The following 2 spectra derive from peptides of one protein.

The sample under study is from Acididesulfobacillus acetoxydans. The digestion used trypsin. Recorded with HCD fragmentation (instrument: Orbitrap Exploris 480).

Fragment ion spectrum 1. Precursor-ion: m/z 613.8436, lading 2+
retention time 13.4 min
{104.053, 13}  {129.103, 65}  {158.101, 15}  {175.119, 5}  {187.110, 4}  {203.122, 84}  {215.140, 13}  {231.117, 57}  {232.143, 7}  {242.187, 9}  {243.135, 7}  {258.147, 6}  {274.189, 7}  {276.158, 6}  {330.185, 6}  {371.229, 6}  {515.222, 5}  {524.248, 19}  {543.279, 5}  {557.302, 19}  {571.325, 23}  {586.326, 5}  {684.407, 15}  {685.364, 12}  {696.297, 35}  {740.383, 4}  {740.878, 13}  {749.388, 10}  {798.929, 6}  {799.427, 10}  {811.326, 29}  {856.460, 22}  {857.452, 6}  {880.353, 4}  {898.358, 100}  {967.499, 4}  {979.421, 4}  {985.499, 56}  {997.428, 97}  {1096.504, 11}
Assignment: LKEGDIPAEVR
Confidence in the match: secure, 99%
Runners-up: none found
Peak annotations:
{104.053, 13}[unknown]  {129.103, 65}[unknown]  {158.101, 15}[unknown]  {175.119, 5}[y1]  {187.110, 4}[unknown]  {203.122, 84}[unknown]  {215.140, 13}[unknown]  {231.117, 57}[unknown]  {232.143, 7}[unknown]  {242.187, 9}[b2]  {243.135, 7}[unknown]  {258.147, 6}[unknown]  {274.189, 7}[y2]  {276.158, 6}[unknown]  {330.185, 6}[unknown]  {371.229, 6}[b3]  {515.222, 5}[unknown]  {524.248, 19}[unknown]  {543.279, 5}[b5]  {557.302, 19}[y10^2]  {571.325, 23}[y5]  {586.326, 5}[unknown]  {684.407, 15}[y6]  {685.364, 12}[unknown]  {696.297, 35}[unknown]  {740.383, 4}[unknown]  {740.878, 13}[unknown]  {749.388, 10}[unknown]  {798.929, 6}[unknown]  {799.427, 10}[y7]  {811.326, 29}[unknown]  {856.460, 22}[y8]  {857.452, 6}[unknown]  {880.353, 4}[unknown]  {898.358, 100}[unknown]  {967.499, 4}[y9-H2O]  {979.421, 4}[unknown]  {985.499, 56}[y9]  {997.428, 97}[unknown]  {1096.504, 11}[unknown]
Likely interfering peptide: MVVSDGDYEGR, 2+, precursor 614.27. Ions: b2 231.117; y2 232.143; b3 330.185; y4 524.248; y6 696.297; y7 811.326; y8 898.358; y9 997.428

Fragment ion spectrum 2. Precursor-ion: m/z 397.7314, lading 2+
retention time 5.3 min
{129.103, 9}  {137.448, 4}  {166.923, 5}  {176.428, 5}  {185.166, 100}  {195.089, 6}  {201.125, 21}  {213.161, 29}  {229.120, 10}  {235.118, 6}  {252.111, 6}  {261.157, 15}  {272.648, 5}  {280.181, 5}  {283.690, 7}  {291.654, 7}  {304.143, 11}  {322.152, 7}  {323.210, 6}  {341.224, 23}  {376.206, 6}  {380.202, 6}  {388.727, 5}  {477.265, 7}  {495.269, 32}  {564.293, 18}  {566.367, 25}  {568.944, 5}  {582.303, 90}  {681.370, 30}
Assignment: LVSPHGGK
Confidence in the match: secure, 99%
Runners-up: none found
Peak annotations:
{129.103, 9}[y1-H2O]  {137.448, 4}[unknown]  {166.923, 5}[unknown]  {176.428, 5}[unknown]  {185.166, 100}[a2]  {195.089, 6}[HG internal]  {201.125, 21}[unknown]  {213.161, 29}[b2]  {229.120, 10}[unknown]  {235.118, 6}[PH internal]  {252.111, 6}[HGG internal]  {261.157, 15}[y3]  {272.648, 5}[unknown]  {280.181, 5}[unknown]  {283.690, 7}[unknown]  {291.654, 7}[y6^2]  {304.143, 11}[SPH-H2O internal]  {322.152, 7}[SPH internal]  {323.210, 6}[unknown]  {341.224, 23}[unknown]  {376.206, 6}[unknown]  {380.202, 6}[unknown]  {388.727, 5}[precursor-H2O^2]  {477.265, 7}[unknown]  {495.269, 32}[y5]  {564.293, 18}[y6-H2O]  {566.367, 25}[unknown]  {568.944, 5}[unknown]  {582.303, 90}[y6]  {681.370, 30}[y7]

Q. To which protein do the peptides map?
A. Sulfate adenylyltransferase (sat, A0A8S0WL52).

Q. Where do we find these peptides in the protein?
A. LVSPHGGK (5-12), LKEGDIPAEVR (230-240).

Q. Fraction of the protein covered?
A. Sequence coverage is 5% (19 of 390 residues).